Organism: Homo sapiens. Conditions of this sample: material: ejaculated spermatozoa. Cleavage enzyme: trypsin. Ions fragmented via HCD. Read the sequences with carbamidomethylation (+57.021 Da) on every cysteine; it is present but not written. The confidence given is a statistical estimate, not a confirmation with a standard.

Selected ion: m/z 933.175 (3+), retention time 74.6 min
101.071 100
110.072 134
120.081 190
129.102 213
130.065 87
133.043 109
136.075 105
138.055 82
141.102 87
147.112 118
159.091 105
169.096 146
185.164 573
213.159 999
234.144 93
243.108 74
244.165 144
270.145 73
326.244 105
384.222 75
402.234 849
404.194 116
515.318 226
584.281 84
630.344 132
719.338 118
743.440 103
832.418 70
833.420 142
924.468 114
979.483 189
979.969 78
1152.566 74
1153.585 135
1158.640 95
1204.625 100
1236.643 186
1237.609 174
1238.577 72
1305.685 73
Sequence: VLLPATLM(ox)LCHVQFSNTLLDIPASK
Confidence: fairly high
Modified residues: oxidation on M8
Chemical formula: C126H209N31O36S2
Theoretical neutral mass: 2796.4918 Da
Bond coverage: 8 of 24
Protein: Nuclear pore membrane glycoprotein 210-like (NUP210L, Q5VU65)
Position in protein: 1607-1631
Measured neutral mass: 2796.503 Da
Ion assignments:
147.112 y1
234.144 y2
402.234 y4
515.318 y5
630.344 y6
1158.640 y11
1236.643 y22++
213.159 b2
326.244 b3
129.102 y1-H2O
384.222 y4-H2O
1204.625 y22-CH4SO++
185.164 a2
141.102 int PA-CO
169.096 int PA
270.145 int PAT
101.071 immonium Q
110.072 immonium H
120.081 immonium F
133.043 immonium C(cam)
Apparently also in the isolation window: AIHYALNCCGLAGGVEQFISDICPK [z=3] - y2 244.165, y3 404.194, y6 719.338, y7 832.418, y8 979.483